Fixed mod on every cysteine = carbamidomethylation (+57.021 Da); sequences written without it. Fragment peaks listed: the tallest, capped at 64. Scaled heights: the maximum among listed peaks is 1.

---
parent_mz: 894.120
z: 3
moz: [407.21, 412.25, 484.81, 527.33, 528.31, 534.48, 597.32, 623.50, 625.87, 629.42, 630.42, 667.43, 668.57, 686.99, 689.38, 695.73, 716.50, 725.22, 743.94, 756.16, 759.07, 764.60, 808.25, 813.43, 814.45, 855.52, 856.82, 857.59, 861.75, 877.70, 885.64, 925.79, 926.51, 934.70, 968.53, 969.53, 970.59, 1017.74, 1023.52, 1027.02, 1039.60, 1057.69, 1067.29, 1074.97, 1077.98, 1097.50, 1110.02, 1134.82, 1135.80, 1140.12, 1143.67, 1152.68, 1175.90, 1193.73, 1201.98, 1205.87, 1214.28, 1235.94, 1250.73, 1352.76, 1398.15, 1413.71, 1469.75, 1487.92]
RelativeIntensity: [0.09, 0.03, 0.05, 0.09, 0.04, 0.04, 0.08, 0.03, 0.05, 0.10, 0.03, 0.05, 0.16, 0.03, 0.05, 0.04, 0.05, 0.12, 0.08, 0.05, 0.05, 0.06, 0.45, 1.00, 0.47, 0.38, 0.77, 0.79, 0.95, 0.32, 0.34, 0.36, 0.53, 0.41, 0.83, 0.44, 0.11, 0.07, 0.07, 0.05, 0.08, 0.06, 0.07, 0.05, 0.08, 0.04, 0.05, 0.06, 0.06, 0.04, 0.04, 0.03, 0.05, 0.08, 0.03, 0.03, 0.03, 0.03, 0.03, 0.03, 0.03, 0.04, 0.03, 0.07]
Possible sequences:
#1 VARSTDSLDGPGEGSVQ[+0.9840]PLPTAGGPSVK	fair, 80%
Observed mass: 2679.338 Da
Marked peaks:
mz,ion
407.21,y9 2+
412.25,y4-H2O
527.33,y6-NH3
528.31,y6-NH3 M+1
597.32,y7-H2O
716.50,y8
813.43,y9
814.45,y9 M+1
877.70,b18 2+
925.79,y20 2+ or b19-H2O 2+
926.51,y10
934.70,b19 2+
1023.52,y11
1097.50,b23 2+
1152.68,y12

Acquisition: Proteins were proteolysed with trypsin. Analysis was carried out on LTQ Orbitrap Velos. MS2 resolution: low (0.5 m/z tolerance).